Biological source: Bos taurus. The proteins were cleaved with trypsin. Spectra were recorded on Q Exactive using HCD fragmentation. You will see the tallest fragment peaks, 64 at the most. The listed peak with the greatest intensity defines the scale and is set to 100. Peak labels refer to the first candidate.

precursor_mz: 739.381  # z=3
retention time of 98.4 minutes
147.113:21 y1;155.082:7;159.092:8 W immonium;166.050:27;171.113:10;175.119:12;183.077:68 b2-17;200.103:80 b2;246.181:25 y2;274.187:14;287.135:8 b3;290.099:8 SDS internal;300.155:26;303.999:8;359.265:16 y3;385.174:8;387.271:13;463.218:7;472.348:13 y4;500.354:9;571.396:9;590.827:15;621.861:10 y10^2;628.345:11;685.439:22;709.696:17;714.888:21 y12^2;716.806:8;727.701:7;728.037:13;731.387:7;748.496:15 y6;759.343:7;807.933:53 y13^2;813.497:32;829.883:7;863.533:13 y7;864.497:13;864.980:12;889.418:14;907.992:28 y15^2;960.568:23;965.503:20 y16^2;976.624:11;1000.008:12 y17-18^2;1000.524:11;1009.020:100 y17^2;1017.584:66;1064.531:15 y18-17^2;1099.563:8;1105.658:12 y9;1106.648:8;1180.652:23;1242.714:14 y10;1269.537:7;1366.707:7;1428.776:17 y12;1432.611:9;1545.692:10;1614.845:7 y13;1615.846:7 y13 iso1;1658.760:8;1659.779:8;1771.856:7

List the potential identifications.
AQSDSIWGEHEIDYILLVK - 99%

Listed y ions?
y1, y2, y3, y4, y6, y7, y9, y10, y12, y13, y15, y16 and y17.

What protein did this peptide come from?
Isopentenyl-diphosphate Delta-isomerase 1 (IDI1, Q1LZ95), residues 138 to 156.